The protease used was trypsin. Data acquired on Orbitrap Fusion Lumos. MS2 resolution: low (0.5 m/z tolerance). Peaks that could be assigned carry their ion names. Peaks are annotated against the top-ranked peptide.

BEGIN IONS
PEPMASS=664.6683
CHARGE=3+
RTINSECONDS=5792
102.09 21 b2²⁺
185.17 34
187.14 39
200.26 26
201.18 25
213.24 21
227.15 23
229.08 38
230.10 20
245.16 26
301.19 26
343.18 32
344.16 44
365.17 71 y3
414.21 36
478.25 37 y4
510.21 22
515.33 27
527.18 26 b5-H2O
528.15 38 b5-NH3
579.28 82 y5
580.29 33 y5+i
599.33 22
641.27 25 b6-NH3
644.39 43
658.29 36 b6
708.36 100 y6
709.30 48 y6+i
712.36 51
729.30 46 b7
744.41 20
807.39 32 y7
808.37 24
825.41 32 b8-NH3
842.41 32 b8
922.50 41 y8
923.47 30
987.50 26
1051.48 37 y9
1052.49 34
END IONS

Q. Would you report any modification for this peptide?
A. Yes, the following: oxidation on M16.

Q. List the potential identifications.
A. SDLDNLALVEDVETIM(ox)AK
How sure: 99%

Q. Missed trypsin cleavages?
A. No site was missed.

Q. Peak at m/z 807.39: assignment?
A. The identity of the m/z 807.39 peak is y7: the last 7 residues (VETIMAK), charge 1+.

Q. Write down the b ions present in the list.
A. b2, b6, b7 and b8.

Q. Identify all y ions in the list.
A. y3, y4, y5, y6, y7, y8 and y9.